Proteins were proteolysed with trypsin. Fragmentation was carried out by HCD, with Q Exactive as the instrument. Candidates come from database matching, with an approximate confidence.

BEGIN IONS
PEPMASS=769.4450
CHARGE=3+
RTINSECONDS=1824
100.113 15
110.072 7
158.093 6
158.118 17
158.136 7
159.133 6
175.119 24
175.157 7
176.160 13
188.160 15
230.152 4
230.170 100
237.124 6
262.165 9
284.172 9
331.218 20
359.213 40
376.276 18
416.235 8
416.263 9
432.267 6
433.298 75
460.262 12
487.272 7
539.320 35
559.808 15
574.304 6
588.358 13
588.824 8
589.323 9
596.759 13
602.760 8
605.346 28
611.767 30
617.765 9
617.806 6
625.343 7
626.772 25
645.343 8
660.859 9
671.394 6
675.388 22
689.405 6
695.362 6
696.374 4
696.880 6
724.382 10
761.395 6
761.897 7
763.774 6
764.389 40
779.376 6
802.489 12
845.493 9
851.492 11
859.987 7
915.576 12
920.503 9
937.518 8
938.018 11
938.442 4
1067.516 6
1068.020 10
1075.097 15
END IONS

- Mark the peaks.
  230.170: tag ion | 376.276: y1+ | 433.298: y2+ | 539.320: y6++ | 588.358: b3+ | 605.346: y4+ | 625.343: y8++ | 645.343: GDK(tmt)D internal | 660.859: y9++ | 671.394: b4-H2O+ | 689.405: b4+ | 696.374: y10++ | 763.774: precursor-NH3+++ | 802.489: b5+ | 851.492: b12++ | 859.987: y13++ | 915.576: b6+ | 937.518: b14++ | 938.018: b14++ isotope

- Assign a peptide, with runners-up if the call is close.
  ETK(tmt)TLLAAGDK(tmt)DGDGK(tmt) (high, 99%)

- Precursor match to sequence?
  Against the calculated m/z of 769.4439, the error is +1.5 ppm.